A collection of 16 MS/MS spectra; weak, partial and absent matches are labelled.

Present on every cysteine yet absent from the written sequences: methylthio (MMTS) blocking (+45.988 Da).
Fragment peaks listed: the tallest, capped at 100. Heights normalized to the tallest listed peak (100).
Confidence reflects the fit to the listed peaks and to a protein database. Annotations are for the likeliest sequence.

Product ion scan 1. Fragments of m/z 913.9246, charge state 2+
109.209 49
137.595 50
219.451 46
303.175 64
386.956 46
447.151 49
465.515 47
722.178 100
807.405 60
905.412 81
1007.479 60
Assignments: 303.175: y2 +QR; 807.405: y6; 1007.479: y8 +AE; 905.412: prec-NH3++
Plausible peptides: {"LLTSQCGAAEEEFVQR": "about even, 60%"}
Observed mass: 1825.835 Da

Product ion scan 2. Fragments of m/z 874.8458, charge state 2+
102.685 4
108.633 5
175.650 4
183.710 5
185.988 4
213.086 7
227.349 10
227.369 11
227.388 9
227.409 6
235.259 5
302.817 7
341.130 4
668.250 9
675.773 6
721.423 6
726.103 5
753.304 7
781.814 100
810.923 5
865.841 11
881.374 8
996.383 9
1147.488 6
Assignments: 668.250: y6; 996.383: y9 +QAE; 675.773: y13++; 781.814: y15++ +PD; 753.304: b8; 865.841: prec-H2O++; 213.086: int(DP)
Plausible peptides: {"ADPDGPEAQAEACSGER": "highly likely, 90%"}
PTMs: only the fixed ones | Monoisotopic mass: 1747.6778 Da | Intensity explained: 59% | Observed mass: 1747.677 Da

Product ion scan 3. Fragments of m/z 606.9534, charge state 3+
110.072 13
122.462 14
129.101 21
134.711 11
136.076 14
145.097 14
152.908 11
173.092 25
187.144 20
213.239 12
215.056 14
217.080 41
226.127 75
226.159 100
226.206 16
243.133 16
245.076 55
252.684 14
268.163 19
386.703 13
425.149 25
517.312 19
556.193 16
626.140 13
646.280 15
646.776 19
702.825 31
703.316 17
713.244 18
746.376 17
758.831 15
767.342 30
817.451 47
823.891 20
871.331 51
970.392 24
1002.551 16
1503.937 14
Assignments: 517.312: y5; 746.376: y7 +ND; 646.280: y12++; 702.825: y13++ +L; 767.342: y14++ +E; 823.891: y15++ +I; 173.092: b2 +AT; 758.831: y14-NH3++; 268.163: b3-H2O; 145.097: a2; 110.072: Imm-H; 646.776: y12++ 13C
Plausible peptides: {"ATIELCSTHANDASALR": "highly likely, 90%"}
PTMs: only the fixed ones | Monoisotopic mass: 1817.8400 Da | Intensity explained: 26% | Observed mass: 1817.838 Da

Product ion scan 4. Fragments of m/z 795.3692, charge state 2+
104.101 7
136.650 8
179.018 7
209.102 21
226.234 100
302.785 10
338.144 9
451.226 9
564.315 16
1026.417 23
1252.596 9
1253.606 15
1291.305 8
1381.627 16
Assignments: 1026.417: y9; 1252.596: y11 +IL; 1381.627: y12 +E; 209.102: b2 +AH; 338.144: b3 +E; 451.226: b4 +I; 564.315: b5 +L
Plausible peptides: {"AHEILPNLVCCSAK": "highly likely, 90%"}
PTMs: only the fixed ones | Monoisotopic mass: 1588.7234 Da | Intensity explained: 40% | Observed mass: 1588.724 Da

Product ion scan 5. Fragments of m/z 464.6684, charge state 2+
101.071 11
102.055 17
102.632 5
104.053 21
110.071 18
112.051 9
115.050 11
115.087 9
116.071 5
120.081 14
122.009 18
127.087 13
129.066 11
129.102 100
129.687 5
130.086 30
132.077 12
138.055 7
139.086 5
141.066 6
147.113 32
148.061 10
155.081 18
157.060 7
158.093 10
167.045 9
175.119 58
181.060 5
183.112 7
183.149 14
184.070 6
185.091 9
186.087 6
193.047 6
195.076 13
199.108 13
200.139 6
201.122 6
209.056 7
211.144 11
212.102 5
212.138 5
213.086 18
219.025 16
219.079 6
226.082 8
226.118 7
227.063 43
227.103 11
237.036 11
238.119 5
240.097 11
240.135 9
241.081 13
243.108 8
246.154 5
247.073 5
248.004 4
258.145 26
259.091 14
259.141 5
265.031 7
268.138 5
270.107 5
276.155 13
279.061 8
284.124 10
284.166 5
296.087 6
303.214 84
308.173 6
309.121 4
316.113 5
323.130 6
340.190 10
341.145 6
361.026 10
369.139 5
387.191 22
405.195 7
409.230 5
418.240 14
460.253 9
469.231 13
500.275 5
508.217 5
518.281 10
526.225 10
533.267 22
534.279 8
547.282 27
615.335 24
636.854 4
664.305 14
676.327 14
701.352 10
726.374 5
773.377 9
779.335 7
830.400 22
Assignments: 175.119: y1 +R; 303.214: y2 +K; 418.240: y3 +D; 533.267: y4 +D; 664.305: y5 +M; 779.335: y6 +D; 265.031: b2 +CD; 158.093: y1-NH3; 122.009: a1; 237.036: a2; 104.053: Imm-M
Plausible peptides: {"CDMDDKR": "almost certain, 99%"}
PTMs: only the fixed ones | Monoisotopic mass: 927.3249 Da | Intensity explained: 21% | Observed mass: 927.322 Da

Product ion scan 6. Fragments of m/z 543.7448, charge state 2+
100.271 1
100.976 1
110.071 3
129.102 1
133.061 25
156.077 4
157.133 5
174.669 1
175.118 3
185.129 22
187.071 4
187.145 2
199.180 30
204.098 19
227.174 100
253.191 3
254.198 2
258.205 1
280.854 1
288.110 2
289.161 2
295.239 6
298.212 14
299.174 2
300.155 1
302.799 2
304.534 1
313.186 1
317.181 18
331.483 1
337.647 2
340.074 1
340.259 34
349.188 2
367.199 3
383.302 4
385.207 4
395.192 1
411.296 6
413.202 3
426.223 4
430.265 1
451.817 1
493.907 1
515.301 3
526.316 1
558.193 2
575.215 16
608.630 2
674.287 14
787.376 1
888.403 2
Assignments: 175.118: y1 +R; 289.161: y2 +N; 426.223: y3 +H; 575.215: y4 +C; 288.110: y4++; 674.287: y5 +V; 337.647: y5++; 787.376: y6 +I; 888.403: y7 +T; 413.202: b4; 558.193: y4-NH3; 395.192: b4-H2O; 385.207: a4; 110.071: Imm-H
Plausible peptides: {"[Gln->pyro-Glu]-QSTIVCHNR": "highly likely, 90%"}
PTMs: cyclisation to pyroglutamate on the N-terminus | Monoisotopic mass: 1085.4746 Da | Intensity explained: 15% | Observed mass: 1085.475 Da

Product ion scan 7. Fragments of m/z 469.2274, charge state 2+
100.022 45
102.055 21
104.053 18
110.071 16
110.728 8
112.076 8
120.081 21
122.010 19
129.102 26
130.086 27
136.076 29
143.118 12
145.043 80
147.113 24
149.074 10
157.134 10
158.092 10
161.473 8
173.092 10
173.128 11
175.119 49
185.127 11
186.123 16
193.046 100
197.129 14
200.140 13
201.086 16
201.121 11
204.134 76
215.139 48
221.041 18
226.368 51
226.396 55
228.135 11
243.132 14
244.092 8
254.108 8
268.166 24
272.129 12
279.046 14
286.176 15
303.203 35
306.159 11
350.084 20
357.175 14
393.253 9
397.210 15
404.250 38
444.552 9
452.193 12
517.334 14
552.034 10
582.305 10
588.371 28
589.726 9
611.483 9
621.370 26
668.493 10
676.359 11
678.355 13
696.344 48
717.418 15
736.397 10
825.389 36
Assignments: 147.113: y1 +K; 204.134: y2 +G; 303.203: y3 +V; 404.250: y4 +T; 517.334: y5 +I; 588.371: y6 +A; 717.418: y7 +E; 221.041: b2 +AC; 350.084: b3 +E; 129.102: y1-H2O; 130.086: y1-NH3; 186.123: y2-H2O; 286.176: y3-NH3; 193.046: a2; 102.055: Imm-E
Plausible peptides: {"ACEAITVGK": "almost certain, 99%"}
PTMs: only the fixed ones | Monoisotopic mass: 936.4409 Da | Intensity explained: 34% | Observed mass: 936.440 Da

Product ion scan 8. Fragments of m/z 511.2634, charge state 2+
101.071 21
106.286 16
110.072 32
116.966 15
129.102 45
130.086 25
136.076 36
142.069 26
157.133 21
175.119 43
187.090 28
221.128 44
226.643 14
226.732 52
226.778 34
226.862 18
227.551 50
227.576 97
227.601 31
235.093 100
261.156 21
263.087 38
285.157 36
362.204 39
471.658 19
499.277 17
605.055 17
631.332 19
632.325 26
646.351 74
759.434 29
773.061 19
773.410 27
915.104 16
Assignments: 261.156: y2 +NK; 362.204: y3 +T; 646.351: y6 +GNI; 759.434: y7 +I; 263.087: b2 +LC; 129.102: y1-H2O; 130.086: y1-NH3; 235.093: a2; 285.157: int(IGN)
Plausible peptides: {"LCIGNITNK": "almost certain, 98%"}
PTMs: only the fixed ones | Monoisotopic mass: 1020.5096 Da | Intensity explained: 36% | Observed mass: 1020.512 Da

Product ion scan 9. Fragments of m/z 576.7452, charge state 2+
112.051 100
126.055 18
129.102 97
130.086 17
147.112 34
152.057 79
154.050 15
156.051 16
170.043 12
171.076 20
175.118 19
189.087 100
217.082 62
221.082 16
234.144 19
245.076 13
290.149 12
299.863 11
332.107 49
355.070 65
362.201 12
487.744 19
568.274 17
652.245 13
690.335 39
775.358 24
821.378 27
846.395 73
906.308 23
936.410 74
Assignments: 147.112: y1 +K; 234.144: y2 +S; 362.201: y3 +Q; 690.335: y6 +DNV; 821.378: y7 +M; 936.410: y8 +D; 217.082: b2 +SE; 332.107: b3 +D; 129.102: y1-H2O; 130.086: y1-NH3; 189.087: a2
Plausible peptides: {"SEDMDNVQSK": "almost certain, 99%"}
PTMs: none | Monoisotopic mass: 1151.4765 Da | Intensity explained: 48% | Observed mass: 1151.476 Da

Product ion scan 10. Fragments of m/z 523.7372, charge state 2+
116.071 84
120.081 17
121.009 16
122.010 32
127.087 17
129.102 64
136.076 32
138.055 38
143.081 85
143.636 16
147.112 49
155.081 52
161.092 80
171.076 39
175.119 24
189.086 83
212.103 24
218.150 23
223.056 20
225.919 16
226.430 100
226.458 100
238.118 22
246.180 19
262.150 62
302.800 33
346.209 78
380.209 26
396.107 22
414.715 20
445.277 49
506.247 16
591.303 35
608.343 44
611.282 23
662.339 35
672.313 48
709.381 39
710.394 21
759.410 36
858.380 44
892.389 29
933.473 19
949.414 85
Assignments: 147.112: y1 +K; 218.150: y2 +A; 346.209: y4 +GA; 445.277: y5 +V; 608.343: y6 +Y; 709.381: y7 +T; 858.380: y8 +C; 189.086: b2 +ST; 129.102: y1-H2O; 591.303: y6-NH3; 171.076: b2-H2O; 161.092: a2; 136.076: Imm-Y
Plausible peptides: {"STCTYVGAAK": "almost certain, 99%"}
PTMs: only the fixed ones | Monoisotopic mass: 1045.4573 Da | Intensity explained: 36% | Observed mass: 1045.460 Da

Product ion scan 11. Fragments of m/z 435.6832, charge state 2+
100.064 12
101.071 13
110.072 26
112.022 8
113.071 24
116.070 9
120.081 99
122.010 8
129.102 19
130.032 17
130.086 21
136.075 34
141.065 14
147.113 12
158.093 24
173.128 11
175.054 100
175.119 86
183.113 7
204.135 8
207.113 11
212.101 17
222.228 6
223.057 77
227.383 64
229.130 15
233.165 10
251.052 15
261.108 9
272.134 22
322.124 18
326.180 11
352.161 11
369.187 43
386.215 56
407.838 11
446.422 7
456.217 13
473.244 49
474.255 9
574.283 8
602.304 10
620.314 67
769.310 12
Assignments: 175.119: y1 +R; 386.215: y3 +PN; 473.244: y4 +S; 620.314: y5 +F; 769.310: y6 +C; 251.052: b2 +TC; 158.093: y1-NH3; 272.134: y2-NH3; 369.187: y3-NH3; 456.217: y4-NH3; 602.304: y5-H2O; 223.057: a2; 212.101: int(PN); 120.081: Imm-F
Plausible peptides: {"TCFSPNR": "almost certain, 99%"}
PTMs: only the fixed ones | Monoisotopic mass: 869.3524 Da | Intensity explained: 52% | Observed mass: 869.352 Da

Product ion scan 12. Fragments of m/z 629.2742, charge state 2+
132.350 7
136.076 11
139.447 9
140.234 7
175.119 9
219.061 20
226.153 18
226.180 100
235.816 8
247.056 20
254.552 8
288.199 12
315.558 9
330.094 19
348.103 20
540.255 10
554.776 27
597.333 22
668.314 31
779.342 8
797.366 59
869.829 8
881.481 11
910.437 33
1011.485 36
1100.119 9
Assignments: 175.119: y1 +R; 540.255: y4 +YAM; 668.314: y5 +Q; 797.366: y6 +E; 910.437: y7 +L; 1011.485: y8 +T; 554.776: y9++ +P; 247.056: b2 +CP; 348.103: b3 +T; 779.342: y6-H2O; 330.094: b3-H2O; 219.061: a2; 136.076: Imm-Y
Plausible peptides: {"CPTLEQYAMR": "almost certain, 99%"}
PTMs: only the fixed ones | Monoisotopic mass: 1256.5352 Da | Intensity explained: 57% | Observed mass: 1256.534 Da

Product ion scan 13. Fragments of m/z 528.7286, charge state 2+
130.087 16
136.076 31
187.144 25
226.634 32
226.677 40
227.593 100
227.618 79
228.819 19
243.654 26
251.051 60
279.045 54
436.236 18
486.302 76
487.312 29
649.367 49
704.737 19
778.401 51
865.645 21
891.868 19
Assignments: 486.302: y4; 243.654: y4++; 649.367: y5 +Y; 778.401: y6 +E; 279.045: b2 +CE; 251.051: a2; 136.076: Imm-Y
Plausible peptides: {"CEEYPLTR": "highly likely, 90%"}
PTMs: only the fixed ones | Monoisotopic mass: 1055.4416 Da | Intensity explained: 45% | Observed mass: 1055.443 Da

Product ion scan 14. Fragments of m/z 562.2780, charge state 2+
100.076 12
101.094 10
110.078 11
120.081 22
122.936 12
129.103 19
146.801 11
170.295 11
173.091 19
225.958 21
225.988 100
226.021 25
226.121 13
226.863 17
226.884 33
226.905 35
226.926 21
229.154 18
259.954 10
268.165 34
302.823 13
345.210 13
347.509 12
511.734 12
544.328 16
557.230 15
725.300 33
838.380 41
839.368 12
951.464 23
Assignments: 725.300: y6; 838.380: y7 +L; 951.464: y8 +I; 173.091: b2 +AT; 129.103: y1-H2O; 268.165: b3-H2O
Plausible peptides: {"ATILDLSCNK": "highly likely, 90%"}
PTMs: only the fixed ones | Monoisotopic mass: 1122.5413 Da | Intensity explained: 26% | Observed mass: 1122.541 Da

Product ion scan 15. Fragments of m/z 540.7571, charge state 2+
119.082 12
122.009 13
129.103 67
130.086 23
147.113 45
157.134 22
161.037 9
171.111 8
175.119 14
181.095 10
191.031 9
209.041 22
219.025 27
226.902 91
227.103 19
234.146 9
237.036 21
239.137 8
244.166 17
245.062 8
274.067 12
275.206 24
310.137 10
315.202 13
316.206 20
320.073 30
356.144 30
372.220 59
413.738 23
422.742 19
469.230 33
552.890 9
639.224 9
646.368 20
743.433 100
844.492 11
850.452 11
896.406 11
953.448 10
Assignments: 147.113: y1 +K; 275.206: y2 +K; 646.368: y5 +EEI; 743.433: y6 +P; 372.220: y6++; 844.492: y7 +T; 422.742: y7++; 237.036: b2 +CS; 129.103: y1-H2O; 130.086: y1-NH3; 413.738: y7-H2O++; 219.025: b2-H2O; 320.073: b3-H2O; 122.009: a1; 209.041: a2; 227.103: int(PE); 356.144: int(PEE); 469.230: int(PEEI)
Plausible peptides: {"CSTPEEIKK": "almost certain, 99%"}
PTMs: only the fixed ones | Monoisotopic mass: 1079.4991 Da | Intensity explained: 65% | Observed mass: 1079.500 Da

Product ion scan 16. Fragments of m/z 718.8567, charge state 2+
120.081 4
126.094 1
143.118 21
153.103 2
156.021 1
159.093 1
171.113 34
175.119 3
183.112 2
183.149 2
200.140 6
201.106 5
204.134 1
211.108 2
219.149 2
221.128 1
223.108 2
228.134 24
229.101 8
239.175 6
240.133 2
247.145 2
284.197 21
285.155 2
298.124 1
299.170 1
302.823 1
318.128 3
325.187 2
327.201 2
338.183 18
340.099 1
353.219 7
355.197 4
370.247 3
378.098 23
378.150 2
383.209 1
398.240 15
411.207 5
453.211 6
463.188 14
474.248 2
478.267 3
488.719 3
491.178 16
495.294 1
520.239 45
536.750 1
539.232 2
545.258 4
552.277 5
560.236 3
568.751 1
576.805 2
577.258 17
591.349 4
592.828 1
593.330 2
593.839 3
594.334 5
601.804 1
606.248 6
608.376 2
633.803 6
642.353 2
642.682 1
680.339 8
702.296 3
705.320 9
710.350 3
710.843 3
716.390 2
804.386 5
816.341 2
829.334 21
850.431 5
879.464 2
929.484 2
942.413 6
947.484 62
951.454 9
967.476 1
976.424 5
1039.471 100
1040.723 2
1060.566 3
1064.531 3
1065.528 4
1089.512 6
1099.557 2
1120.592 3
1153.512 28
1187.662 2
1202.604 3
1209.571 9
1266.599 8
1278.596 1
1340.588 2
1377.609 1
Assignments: 175.119: y1 +R; 338.183: y2 +Y; 453.211: y3 +D; 552.277: y4 +V; 680.339: y5 +Q; 829.334: y6 +C; 942.413: y7 +L; 1039.471: y8 +P; 520.239: y8++; 1153.512: y9 +N; 577.258: y9++; 1266.599: y10 +L; 633.803: y10++; 171.113: b2 +AV; 284.197: b3 +L; 398.240: b4 +N; 495.294: b5 +P; 608.376: b6 +L; 568.751: y9-NH3++; 153.103: b2-H2O; 478.267: b5-NH3; 591.349: b6-NH3; 967.476: b9-NH3; 143.118: a2; 370.247: a4; 200.140: int(LN-CO); 228.134: int(LN); 325.187: int(LNP); 327.201: int(VLN); 702.296: int(PLCQVD)
Plausible peptides: {"AVLNPLCQVDYR": "almost certain, 99%"}
PTMs: only the fixed ones | Monoisotopic mass: 1435.6952 Da | Intensity explained: 57% | Observed mass: 1435.699 Da

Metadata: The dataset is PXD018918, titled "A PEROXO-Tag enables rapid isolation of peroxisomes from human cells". Species sampled: Homo sapiens. S-Trap digestion with trypsin; pooled whole-cell or IP peptides fractionated by basic reversed-phase HPLC; nano-LC on C18 with Q Exactive HF-X, top-20 data-dependent acquisition for spectral libraries. The peptides come from proteins digested with trypsin. MS/MS acquired on Q Exactive HF-X.